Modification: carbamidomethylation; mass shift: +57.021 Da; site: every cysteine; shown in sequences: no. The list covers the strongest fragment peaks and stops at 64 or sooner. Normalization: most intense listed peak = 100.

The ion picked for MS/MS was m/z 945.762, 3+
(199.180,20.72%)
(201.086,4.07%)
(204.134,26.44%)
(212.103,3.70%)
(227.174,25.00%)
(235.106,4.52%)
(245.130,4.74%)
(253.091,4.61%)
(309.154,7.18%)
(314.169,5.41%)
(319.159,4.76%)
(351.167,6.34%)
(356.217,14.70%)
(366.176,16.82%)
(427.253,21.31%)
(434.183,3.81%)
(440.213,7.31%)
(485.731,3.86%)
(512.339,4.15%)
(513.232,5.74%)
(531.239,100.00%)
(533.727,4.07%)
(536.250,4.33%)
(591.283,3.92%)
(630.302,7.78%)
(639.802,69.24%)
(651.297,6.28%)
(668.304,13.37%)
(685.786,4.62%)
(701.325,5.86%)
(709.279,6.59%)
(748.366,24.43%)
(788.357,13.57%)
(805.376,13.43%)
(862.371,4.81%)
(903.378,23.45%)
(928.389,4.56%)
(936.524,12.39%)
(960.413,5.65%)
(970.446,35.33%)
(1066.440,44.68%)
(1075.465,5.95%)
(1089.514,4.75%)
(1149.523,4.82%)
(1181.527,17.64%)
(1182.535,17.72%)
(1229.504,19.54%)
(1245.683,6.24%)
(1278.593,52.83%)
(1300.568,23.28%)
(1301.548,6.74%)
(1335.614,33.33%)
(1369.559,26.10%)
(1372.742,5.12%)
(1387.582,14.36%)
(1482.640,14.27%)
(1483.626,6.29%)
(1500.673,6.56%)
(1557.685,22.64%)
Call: DHLSTFSDYYASLGPPNPENVPDDGK
Reliability: firm
Calculated monoisotopic mass: 2834.2671 Da | Explained intensity: 75% | Cleavages seen: 18 of 25 | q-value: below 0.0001 | Protein match: Transcriptional activator protein Pur-beta (100117729, A0A7M7H5A8)
Fragment ions:
204.134: y2
212.103: PN internal
235.106: FS internal
253.091: b2
309.154: PPN internal
319.159: y3
351.167: b6²⁺
366.176: b3
434.183: y4
440.213: PENV internal
485.731: y9²⁺
513.232: y5-H2O
531.239: y5
533.727: b9²⁺
536.250: b5-H2O
591.283: y11²⁺
630.302: y6
639.802: y12²⁺
668.304: y13²⁺
701.325: b6
788.357: b7
903.378: b8
970.446: y9
1066.440: b9
1181.527: y11
1182.535: y11 M+1
1229.504: b10
1278.593: y12
1300.568: b11
1335.614: y13
1369.559: b12-H2O
1387.582: b12
1482.640: b13-H2O
1500.673: b13
1557.685: b14

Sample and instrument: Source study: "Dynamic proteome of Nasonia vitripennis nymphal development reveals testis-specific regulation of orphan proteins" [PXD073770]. Organism of origin: Nasonia vitripennis. Proteins were proteolysed with trypsin. MS/MS acquired on Q Exactive HF.